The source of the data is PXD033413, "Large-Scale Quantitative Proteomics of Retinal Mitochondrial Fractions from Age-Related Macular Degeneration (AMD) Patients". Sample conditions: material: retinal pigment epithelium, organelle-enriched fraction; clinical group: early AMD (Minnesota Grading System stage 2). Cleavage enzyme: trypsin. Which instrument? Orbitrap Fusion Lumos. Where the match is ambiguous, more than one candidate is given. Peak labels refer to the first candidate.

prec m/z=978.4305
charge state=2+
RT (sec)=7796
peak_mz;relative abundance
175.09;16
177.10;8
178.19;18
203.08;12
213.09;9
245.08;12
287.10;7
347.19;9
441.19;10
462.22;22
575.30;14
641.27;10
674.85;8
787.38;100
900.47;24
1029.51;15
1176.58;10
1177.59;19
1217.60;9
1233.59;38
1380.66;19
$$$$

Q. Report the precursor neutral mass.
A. 1954.846 Da [(m/z − 1.00728) × 2].

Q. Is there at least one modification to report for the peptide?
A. No.

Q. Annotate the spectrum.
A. {"y3 +AEK": 347.19, "y4 +D": 462.22, "y5 +I": 575.30, "y7 +PD": 787.38, "y8 +I": 900.47, "y9 +E": 1029.51, "y10 +F": 1176.58, "y11 +G": 1233.59, "y12 +F": 1380.66, "b2 +AM": 203.08, "a2": 175.09, "internal PD": 213.09, "internal ED": 245.08, "internal PDIDAE": 641.27}

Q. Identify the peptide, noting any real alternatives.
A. AMEDEFGFEIPDIDAEK - firm